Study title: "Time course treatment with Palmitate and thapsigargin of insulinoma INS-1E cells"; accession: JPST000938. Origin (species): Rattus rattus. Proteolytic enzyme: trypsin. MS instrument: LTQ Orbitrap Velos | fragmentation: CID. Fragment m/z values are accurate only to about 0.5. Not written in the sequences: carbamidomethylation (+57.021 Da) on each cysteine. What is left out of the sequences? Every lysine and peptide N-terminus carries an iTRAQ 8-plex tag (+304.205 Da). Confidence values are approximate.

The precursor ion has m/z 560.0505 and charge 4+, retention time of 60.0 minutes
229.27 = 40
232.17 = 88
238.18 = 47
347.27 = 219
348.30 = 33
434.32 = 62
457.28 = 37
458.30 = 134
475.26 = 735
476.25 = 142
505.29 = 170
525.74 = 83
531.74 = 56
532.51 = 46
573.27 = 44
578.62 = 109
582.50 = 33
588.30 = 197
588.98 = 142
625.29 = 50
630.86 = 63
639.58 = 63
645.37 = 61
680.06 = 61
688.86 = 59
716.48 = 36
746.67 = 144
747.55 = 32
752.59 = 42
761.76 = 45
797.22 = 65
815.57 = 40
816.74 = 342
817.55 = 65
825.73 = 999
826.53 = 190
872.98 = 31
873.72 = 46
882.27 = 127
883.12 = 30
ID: EAPNPIHLTVDTGLQN[Deamidated]GR
Conf.: firm
Mods: deamidation on N16 | Calculated mass: 2236.1755 Da | Precursor mass error: -1.1 ppm | Explained intensity: 79% | Backbone bonds with an ion: 12 of 17 | Order not fixed by the main ion series: P3-N4, P5-L8, G17-R18
Ion assignments:
* 232.17 = y2
* 347.27 = y3
* 475.26 = y4
* 238.18 = y4(2+)
* 588.30 = y5
* 645.37 = y6
* 578.62 = y16(3+)
* 434.32 = b1
* 505.29 = b2
* 716.48 = b4
* 588.98 = b8(2+)
* 639.58 = b9(2+)
* 688.86 = b10(2+)
* 746.67 = b11(2+)
* 825.73 = b13(2+)
* 882.27 = b14(2+)
* 457.28 = y4-H2O
* 458.30 = y4-NH3
* 816.74 = b13-H2O(2+)
* 872.98 = b14-H2O(2+)
* 476.25 = y4 isotope